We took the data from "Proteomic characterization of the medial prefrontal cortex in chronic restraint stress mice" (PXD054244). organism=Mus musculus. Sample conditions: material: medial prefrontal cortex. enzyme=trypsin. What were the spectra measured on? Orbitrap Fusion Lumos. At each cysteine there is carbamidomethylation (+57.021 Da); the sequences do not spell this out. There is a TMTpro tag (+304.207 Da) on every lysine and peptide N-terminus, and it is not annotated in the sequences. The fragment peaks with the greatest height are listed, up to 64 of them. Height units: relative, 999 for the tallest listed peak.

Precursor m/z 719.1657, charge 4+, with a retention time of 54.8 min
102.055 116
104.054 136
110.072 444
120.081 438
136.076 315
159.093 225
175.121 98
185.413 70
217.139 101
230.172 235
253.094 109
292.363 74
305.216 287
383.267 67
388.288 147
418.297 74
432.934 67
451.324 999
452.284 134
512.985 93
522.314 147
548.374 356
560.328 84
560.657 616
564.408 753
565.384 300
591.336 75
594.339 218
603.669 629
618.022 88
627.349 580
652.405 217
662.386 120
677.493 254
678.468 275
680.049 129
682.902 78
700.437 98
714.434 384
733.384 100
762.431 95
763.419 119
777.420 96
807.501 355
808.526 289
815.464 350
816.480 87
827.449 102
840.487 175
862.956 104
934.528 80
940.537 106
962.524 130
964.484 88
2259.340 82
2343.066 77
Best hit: FLLEMGKHDEAWMILK (almost certain)
Calculated mass: 2872.6165 Da; Precursor error: +6.0 ppm; Matched intensity: 62%; Source protein: Synaptic vesicle glycoprotein 2B (Sv2b, Q8BG39); Location: 303-318; Organism: Mus musculus; Order not fixed by the main ion series: M5-K7
Marked peaks:
102.055 116 immonium E
104.054 136 immonium M
110.072 444 immonium H
120.081 438 immonium F
136.076 315 ?
159.093 225 immonium W
175.121 98 ?
185.413 70 ?
217.139 101 ?
230.172 235 ?
253.094 109 int HD
292.363 74 ?
305.216 287 tag ion
383.267 67 ?
388.288 147 ?
418.297 74 ?
432.934 67 ?
451.324 999 y(1)
452.284 134 b(1)
512.985 93 ?
522.314 147 b(8)+++
548.374 356 ?
560.328 84 ?
560.657 616 b(9)+++
564.408 753 y(2)
565.384 300 ?
591.336 75 ?
594.339 218 ?
603.669 629 b(10)+++
618.022 88 ?
627.349 580 b(11)+++
652.405 217 ?
662.386 120 ?
677.493 254 y(3)
678.468 275 b(3)
680.049 129 ?
682.902 78 ?
700.437 98 ?
714.434 384 b(7)++
733.384 100 ?
762.431 95 ?
763.419 119 ?
777.420 96 ?
807.501 355 b(4)
808.526 289 y(4)
815.464 350 ?
816.480 87 ?
827.449 102 ?
840.487 175 b(9)++
862.956 104 ?
934.528 80 ?
940.537 106 b(11)++
962.524 130 ?
964.484 88 ?
2259.340 82 ?
2343.066 77 ?